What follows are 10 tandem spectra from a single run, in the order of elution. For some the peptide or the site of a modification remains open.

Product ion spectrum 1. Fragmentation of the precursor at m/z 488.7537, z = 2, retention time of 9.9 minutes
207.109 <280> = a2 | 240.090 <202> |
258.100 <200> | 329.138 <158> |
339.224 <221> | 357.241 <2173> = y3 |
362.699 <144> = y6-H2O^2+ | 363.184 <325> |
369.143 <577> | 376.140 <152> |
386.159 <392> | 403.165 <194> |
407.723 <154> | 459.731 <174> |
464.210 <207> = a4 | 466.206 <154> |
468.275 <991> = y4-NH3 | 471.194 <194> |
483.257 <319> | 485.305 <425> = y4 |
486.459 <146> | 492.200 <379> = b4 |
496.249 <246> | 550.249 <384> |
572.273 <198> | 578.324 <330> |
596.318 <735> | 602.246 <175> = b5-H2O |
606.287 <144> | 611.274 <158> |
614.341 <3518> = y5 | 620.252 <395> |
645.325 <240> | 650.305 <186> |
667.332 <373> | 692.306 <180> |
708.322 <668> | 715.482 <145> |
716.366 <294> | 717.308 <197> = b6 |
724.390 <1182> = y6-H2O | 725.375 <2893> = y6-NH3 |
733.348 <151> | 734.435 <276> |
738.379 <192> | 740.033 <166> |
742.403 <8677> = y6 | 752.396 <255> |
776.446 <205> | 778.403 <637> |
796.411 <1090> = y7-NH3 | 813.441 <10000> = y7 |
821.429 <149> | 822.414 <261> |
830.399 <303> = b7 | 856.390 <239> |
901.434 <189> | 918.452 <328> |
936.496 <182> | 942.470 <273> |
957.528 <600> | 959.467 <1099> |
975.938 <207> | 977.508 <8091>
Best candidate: YAQEQPLK
Match probability: 99%
Close rivals: none in contention
Mods: none | Calculated mass: 975.5025 Da | Mass error: -9.9 ppm | Intensity explained: 60% | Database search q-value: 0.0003 | Residues the ladder does not order: none
Looks chimeric with: RLPDYASR, charge 2, m/z 489.26; its peaks: y4 496.249, y5 611.274, y6 708.322, b6 716.366

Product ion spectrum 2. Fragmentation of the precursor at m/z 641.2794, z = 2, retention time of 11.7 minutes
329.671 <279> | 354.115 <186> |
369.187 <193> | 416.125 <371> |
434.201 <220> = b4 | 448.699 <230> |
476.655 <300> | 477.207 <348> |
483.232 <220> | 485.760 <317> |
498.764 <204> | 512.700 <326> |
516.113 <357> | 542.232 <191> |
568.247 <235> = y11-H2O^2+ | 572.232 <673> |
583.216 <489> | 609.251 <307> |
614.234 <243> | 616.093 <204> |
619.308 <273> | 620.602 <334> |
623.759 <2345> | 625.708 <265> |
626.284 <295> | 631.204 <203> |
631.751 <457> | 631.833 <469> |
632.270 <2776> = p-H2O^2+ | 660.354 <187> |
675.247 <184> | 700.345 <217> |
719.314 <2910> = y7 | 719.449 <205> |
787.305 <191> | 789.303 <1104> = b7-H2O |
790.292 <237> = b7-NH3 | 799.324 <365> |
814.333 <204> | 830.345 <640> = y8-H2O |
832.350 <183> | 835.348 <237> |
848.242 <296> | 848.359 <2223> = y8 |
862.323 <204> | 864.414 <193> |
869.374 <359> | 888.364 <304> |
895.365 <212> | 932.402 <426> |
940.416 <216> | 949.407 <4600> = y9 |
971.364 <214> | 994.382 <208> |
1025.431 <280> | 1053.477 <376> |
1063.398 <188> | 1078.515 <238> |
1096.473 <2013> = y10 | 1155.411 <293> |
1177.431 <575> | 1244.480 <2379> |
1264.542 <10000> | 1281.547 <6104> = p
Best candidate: QGFTEEDAAGEK
Match probability: 90%
Close rivals: none in contention
Mods: none | Calculated mass: 1280.5521 Da | Mass error: -6.1 ppm | Intensity explained: 44% | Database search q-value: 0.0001 | Residues the ladder does not order: Q1-G2, E6-K12

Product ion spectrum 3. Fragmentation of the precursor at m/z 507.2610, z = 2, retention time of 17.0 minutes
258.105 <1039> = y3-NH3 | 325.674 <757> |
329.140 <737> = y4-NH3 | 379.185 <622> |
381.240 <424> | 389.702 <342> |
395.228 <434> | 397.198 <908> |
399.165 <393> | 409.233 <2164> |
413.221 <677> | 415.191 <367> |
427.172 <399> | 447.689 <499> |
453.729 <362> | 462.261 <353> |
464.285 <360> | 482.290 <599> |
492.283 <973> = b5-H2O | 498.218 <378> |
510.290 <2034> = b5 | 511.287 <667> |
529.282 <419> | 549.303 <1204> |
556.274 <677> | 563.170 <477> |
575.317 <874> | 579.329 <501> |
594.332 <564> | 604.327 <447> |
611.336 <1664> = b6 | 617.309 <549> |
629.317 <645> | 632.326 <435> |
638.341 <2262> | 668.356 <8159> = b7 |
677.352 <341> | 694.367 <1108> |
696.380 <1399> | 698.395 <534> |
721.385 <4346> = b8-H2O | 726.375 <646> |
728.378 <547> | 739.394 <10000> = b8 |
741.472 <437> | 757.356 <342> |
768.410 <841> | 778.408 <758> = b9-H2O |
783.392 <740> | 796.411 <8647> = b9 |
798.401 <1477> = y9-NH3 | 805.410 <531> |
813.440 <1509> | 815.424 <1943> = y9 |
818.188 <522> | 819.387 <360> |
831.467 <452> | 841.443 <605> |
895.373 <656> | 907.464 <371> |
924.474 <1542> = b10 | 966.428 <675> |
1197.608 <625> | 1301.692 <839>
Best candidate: TPPTITGAGQA
Match probability: 98%
Close rivals: none in contention
Mods: none | Calculated mass: 1012.5189 Da | Mass error: -11.3 ppm | Intensity explained: 56% | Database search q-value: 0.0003 | Residues the ladder does not order: T1-P2, P3-I5

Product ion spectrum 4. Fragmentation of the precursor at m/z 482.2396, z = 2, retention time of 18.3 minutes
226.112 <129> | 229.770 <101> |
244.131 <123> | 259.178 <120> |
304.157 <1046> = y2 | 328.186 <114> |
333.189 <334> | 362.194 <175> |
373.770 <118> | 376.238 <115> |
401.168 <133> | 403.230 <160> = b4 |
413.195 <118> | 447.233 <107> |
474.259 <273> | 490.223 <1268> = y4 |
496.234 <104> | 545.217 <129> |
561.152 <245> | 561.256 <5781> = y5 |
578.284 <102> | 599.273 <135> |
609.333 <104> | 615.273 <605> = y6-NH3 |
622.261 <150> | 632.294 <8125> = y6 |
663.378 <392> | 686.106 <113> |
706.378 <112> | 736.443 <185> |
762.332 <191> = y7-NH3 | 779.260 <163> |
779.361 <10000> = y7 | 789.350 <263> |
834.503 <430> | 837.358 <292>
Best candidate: ALFAAADER
Match probability: 99%
Close rivals: none in contention
Mods: none | Calculated mass: 962.4821 Da | Mass error: -18.1 ppm | Intensity explained: 85% | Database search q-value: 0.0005 | Residues the ladder does not order: A1-L2, A6-D7, E8-R9

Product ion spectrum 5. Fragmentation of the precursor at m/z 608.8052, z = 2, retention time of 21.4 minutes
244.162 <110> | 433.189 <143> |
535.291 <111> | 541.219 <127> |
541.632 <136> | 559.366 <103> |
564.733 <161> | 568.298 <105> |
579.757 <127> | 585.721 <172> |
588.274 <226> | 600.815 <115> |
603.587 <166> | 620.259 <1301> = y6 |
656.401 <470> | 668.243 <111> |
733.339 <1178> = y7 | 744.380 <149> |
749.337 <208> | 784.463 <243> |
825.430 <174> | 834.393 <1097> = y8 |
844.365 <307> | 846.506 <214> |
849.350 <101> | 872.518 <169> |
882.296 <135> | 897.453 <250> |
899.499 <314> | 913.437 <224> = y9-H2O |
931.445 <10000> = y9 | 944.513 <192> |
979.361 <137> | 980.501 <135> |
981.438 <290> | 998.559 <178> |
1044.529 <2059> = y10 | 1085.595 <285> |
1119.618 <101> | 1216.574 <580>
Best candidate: TALPTLEGDSGR
Match probability: 90%
Close rivals: none in contention
Mods: none | Calculated mass: 1215.6095 Da | Mass error: -11.2 ppm | Intensity explained: 71% | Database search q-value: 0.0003 | Residues the ladder does not order: T1-A2, E7-R12

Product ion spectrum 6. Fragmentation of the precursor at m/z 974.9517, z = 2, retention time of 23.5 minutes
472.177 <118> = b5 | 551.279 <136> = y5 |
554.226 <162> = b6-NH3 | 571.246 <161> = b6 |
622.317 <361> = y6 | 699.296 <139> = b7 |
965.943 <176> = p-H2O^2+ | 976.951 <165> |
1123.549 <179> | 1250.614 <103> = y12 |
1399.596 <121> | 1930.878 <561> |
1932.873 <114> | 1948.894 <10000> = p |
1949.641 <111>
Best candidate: NNGDAVQQGQDSIAAMTTK
Match probability: 90%
Close rivals: none in contention
Mods: none | Calculated mass: 1947.8956 Da | Mass error: -3.5 ppm | Intensity explained: 90% | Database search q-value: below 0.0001 | Residues the ladder does not order: N1-A5, Q8-I13, A15-K19

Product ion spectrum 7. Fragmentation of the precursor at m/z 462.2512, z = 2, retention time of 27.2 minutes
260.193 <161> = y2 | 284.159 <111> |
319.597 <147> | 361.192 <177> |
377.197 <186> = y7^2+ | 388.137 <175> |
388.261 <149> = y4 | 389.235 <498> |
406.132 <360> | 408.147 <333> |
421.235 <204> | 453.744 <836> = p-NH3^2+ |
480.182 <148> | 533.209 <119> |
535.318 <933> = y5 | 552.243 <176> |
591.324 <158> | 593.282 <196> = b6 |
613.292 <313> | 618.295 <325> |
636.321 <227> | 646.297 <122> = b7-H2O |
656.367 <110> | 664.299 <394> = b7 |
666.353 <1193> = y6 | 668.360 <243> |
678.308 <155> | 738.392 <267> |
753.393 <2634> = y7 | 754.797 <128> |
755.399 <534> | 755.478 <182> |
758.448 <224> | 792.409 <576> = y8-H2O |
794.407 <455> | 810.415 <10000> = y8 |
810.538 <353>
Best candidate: IGSMFGALK
Match probability: 99%
Close rivals: none in contention
Mods: none | Calculated mass: 922.4946 Da | Mass error: -7.3 ppm | Intensity explained: 74% | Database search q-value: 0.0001 | Residues the ladder does not order: L8-K9

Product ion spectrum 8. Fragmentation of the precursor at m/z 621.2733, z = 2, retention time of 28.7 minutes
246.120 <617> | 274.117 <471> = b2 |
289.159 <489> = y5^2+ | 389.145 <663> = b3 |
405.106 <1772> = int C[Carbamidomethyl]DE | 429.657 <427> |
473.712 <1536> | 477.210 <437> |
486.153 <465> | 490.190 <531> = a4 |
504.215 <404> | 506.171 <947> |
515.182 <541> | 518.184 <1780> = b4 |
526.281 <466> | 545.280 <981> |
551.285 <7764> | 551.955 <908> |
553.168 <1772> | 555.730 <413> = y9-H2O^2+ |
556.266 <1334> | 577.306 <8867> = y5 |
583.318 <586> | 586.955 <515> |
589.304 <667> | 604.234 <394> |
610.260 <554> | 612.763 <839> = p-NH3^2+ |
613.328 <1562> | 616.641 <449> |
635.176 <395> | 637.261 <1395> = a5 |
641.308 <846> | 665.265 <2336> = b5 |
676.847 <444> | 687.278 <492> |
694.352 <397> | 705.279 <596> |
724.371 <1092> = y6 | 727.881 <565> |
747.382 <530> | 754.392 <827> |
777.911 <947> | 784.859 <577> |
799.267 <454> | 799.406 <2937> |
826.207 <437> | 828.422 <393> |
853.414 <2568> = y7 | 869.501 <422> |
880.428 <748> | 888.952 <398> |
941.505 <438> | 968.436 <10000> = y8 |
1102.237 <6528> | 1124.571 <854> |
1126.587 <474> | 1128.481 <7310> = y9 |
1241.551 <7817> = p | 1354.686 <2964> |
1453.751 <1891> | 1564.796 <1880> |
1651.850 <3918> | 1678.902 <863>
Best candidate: IC[Carbamidomethyl]DEFPGFTR
Match probability: 99%
Close rivals: none in contention
Mods: carbamidomethylation on C2 | Calculated mass: 1240.5547 Da | Mass error: -18.2 ppm | Intensity explained: 47% | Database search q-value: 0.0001 | Residues the ladder does not order: P6-R10

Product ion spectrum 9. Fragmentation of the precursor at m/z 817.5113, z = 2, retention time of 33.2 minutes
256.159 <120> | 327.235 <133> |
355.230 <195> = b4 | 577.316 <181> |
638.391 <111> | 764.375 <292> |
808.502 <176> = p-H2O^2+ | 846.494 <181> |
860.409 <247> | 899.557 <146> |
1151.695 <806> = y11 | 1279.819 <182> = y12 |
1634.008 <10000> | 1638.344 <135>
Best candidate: AALVKPGVPLDIVLTK
Match probability: 60%
Close rivals: something else (confidence 40%)

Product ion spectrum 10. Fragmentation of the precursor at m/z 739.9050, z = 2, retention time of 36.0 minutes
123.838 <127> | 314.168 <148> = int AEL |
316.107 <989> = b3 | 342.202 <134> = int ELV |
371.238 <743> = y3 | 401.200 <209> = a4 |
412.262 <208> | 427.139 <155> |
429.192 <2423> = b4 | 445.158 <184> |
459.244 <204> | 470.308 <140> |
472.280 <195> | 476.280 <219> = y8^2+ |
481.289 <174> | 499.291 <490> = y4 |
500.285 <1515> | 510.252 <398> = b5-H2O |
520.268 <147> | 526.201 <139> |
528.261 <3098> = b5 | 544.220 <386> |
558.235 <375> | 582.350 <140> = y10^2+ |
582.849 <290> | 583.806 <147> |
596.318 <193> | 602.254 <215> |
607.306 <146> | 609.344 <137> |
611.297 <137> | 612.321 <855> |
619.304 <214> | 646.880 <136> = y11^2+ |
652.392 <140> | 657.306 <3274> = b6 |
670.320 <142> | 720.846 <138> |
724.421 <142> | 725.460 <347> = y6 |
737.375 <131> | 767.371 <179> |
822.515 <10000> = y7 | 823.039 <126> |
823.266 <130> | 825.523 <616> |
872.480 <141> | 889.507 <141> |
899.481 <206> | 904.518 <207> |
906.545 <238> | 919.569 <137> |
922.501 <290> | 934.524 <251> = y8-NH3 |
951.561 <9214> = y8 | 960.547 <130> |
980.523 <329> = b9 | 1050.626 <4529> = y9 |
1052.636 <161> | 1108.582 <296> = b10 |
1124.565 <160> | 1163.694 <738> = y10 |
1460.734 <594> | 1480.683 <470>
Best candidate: DAELVEPLLQPVR
Match probability: 99%
Close rivals: none in contention
Mods: none | Calculated mass: 1477.8140 Da | Mass error: -12.6 ppm | Intensity explained: 78% | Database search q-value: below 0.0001 | Residues the ladder does not order: D1-A2, P11-R13

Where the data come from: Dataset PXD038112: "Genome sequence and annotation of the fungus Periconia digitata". The biological source of the sample is Periconia digitata. The sample: strain: Y3 (CNCM I-4278); material: mycelium. Proteolysis: trypsin. The experiment used timsTOF Pro as its mass spectrometer.